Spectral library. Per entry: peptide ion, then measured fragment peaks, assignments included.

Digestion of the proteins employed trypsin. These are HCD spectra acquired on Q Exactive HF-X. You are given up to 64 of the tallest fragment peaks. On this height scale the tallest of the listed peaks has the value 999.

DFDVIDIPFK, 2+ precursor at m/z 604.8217
(120.082 184) (imm(F))
(129.104 40) (y1-H2O)
(130.067 21)
(130.088 23) (y1-NH3)
(133.088 15)
(136.077 32)
(143.120 29)
(147.115 94) (y1)
(159.094 15)
(171.115 17)
(172.078 12)
(175.089 63)
(185.167 26) (internal VI-CO)
(187.110 82) (internal DV-CO)
(190.089 15)
(191.120 14)
(199.183 11)
(200.203 38)
(204.137 10)
(213.162 18) (internal VI)
(215.105 57) (internal DV)
(217.101 45)
(217.136 43) (internal PF-CO)
(218.085 14)
(218.214 23)
(219.117 13)
(229.122 15) (internal ID)
(233.168 13)
(235.111 999) (a2)
(244.169 21)
(245.095 22) (b2-H2O)
(245.131 75) (internal PF)
(263.106 311) (b2)
(263.138 15)
(294.185 59) (y2)
(300.922 69)
(300.965 22)
(306.149 33)
(326.176 15) (internal DIP)
(328.191 45) (internal DVI)
(360.122 41) (b3-H2O)
(373.229 37) (y3-H2O)
(378.134 485) (b3)
(378.190 16)
(390.173 14)
(391.179 18)
(391.239 730) (y3)
(418.711 16)
(418.775 14)
(443.219 91) (internal DVID)
(449.209 42) (a4)
(477.204 65) (b4)
(504.324 186) (y4)
(556.300 12)
(586.354 22)
(587.309 14)
(619.352 129) (y5)
(732.438 287) (y6)
(831.506 118) (y7)
(946.538 240) (y8)
Confidence: secure

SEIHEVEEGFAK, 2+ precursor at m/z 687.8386
(110.073 240) (imm(H))
(120.083 296) (imm(F))
(129.104 999) (y1-H2O)
(136.077 192)
(147.115 217) (y1)
(155.120 96)
(173.131 119)
(175.121 386)
(183.152 224)
(200.142 170) (y2-H2O)
(201.126 118) (y2-NH3)
(210.028 102)
(217.085 222) (b2)
(218.153 158) (y2)
(228.137 105)
(228.173 114)
(229.120 99)
(254.128 186)
(267.151 119)
(271.153 100)
(272.137 94)
(304.166 92)
(327.243 124)
(329.187 134)
(330.173 103) (b3)
(399.154 96)
(400.223 119)
(440.329 109)
(444.216 152)
(467.231 148) (b4)
(470.193 197)
(488.204 177)
(515.252 208)
(523.258 482) (y9++)
(579.801 174) (y10++)
(596.275 141) (b5)
(598.290 100)
(616.301 156)
(626.287 136)
(635.271 163)
(644.298 126)
(651.310 127)
(659.344 116)
(669.329 611)
(678.293 495)
(678.813 599)
(679.310 676)
(680.329 119) (y6)
(696.357 470)
(746.378 121)
(750.298 192)
(779.402 158) (y7)
(811.385 94)
(817.415 128)
(863.384 225)
(908.449 253) (y8)
(922.420 130)
(932.478 115)
(934.423 368)
(1045.516 194) (y9)
(1047.509 340)
(1103.501 151)
(1146.579 432)
(1245.644 132)
Confidence: secure